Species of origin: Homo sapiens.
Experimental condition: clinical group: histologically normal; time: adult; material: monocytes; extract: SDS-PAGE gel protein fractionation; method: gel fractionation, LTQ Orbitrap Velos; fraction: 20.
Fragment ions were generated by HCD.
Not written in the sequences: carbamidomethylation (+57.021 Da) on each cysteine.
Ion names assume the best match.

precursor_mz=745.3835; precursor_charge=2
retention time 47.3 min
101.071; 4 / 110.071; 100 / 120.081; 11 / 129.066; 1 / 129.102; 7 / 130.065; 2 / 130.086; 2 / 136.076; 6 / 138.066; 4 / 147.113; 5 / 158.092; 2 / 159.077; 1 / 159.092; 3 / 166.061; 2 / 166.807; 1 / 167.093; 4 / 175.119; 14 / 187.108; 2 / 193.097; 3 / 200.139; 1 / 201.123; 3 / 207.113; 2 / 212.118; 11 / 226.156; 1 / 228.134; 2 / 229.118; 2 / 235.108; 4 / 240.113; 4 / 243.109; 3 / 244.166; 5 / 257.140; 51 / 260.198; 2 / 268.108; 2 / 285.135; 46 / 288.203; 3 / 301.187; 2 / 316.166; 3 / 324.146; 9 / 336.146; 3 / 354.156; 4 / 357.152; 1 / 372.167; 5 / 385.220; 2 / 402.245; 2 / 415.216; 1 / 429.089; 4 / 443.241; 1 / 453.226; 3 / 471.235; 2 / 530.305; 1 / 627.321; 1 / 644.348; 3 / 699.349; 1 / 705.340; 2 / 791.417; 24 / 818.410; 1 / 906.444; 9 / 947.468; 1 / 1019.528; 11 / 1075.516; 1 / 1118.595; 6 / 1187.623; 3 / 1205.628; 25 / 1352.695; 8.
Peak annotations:
imm Q: 101.071
imm H: 110.071
imm F: 120.081
y1-NH3: 158.092
y1: 175.119
SV internal: 187.108
NI-CO internal: 200.139
ID-CO internal: 201.123
FS-CO internal: 207.113
NI internal: 228.134
ID internal: 229.118
FS internal: 235.108
NQ internal: 243.109
a2: 257.140
b2: 285.135
y2: 288.203
b3-H2O: 354.156
NQN internal: 357.152
b3: 372.167
y3-NH3: 385.220
y3: 402.245
SVID internal: 415.216
a4: 443.241
b4-H2O: 453.226
b4: 471.235
y4: 530.305
y5-NH3: 627.321
y5: 644.348
b6: 699.349
y6: 791.417
y7: 906.444
y8: 1019.528
y9: 1118.595
y10-H2O: 1187.623
y10: 1205.628
y11: 1352.695
Sequences that fit:
1. HFSVIDFNQNIR	high
Elemental formula: C67H100N20O19
Theoretical neutral mass: 1488.7474 Da
Protein: Inter-alpha-trypsin inhibitor heavy chain H2 (ITIH2, P19823)
Position in protein: 345-356
Protein's organism: Homo sapiens
Observed mass: 1488.752 Da
Residues the ladder does not order: none